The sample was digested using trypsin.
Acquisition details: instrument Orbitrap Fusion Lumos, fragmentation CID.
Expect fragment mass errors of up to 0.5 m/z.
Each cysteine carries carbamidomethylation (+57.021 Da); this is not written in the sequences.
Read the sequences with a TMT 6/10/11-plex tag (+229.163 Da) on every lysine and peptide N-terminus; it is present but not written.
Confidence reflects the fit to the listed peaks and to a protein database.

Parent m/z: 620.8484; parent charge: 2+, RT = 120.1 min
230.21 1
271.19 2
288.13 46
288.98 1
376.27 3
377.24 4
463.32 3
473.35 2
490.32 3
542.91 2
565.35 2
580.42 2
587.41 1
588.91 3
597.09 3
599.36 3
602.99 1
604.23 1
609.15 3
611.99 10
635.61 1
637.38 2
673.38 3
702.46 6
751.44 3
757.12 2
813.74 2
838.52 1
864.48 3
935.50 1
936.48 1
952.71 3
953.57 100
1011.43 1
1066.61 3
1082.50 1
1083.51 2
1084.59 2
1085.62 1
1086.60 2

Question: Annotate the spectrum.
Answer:
271.19: y2-17
288.13: y2
376.27: y6^2
377.24: b1
611.99: parent-18^2
637.38: b3
838.52: b5
864.48: y7
935.50: b6-18
953.57: b6
1066.61: b7

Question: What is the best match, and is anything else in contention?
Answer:
1. FLFNSDLR: confident, 99%

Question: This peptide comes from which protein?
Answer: Very low-density lipoprotein receptor (VLDLR, P98155), residues 549 to 556.